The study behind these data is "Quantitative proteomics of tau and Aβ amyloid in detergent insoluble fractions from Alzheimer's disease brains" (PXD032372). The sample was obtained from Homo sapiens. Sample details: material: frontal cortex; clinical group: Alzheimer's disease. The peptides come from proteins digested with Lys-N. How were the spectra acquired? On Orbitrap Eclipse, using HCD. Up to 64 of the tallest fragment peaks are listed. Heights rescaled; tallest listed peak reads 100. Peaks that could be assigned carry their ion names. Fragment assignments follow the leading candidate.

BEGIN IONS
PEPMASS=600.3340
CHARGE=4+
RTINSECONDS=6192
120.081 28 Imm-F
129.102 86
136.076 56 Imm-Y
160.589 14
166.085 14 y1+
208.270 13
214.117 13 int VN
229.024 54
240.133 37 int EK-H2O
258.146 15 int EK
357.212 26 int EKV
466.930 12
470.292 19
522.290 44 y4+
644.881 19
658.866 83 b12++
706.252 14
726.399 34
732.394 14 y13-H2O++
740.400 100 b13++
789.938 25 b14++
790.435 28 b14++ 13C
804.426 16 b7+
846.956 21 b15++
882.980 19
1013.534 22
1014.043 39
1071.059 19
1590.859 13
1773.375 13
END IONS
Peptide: KYNLGLDLRTAAYVNAIEKVF
Conf.: 0.90
Modifications: none | Formula: C111H176N28O31 | Calculated mass: 2397.3056 Da | Intensity explained: 57% | Cleavages seen: 7 of 20 | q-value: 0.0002 | Stretches of unproven order: K1-D7, L8-A12, A16-I17, E18-V20